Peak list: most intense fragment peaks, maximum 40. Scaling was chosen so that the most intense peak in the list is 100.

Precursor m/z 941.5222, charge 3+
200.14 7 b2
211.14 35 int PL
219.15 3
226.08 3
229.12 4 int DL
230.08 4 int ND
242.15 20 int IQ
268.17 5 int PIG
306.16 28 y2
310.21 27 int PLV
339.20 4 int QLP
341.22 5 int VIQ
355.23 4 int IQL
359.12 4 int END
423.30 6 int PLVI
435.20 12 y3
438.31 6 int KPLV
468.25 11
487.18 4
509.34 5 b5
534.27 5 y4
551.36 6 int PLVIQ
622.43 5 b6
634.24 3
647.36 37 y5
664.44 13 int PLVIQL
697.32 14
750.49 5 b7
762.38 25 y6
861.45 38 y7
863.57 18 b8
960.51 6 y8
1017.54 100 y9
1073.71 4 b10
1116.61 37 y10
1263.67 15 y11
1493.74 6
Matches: {"AKPLVIQLPIGAENDFVGVVDLVEMR": "firm, 99%"}
Modifications: none; Mass error: +1.3 ppm; Cleavages seen: 16 of 25; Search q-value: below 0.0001; Neutral mass: 2821.545 Da; Order not fixed by the main ion series: A1-K2, P3-V5, P9-I10, G11-D15, M25-R26

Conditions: Organism(s): Microbacterium sp. LEw-1055. The digestion used trypsin. Data acquired on Q Exactive HF.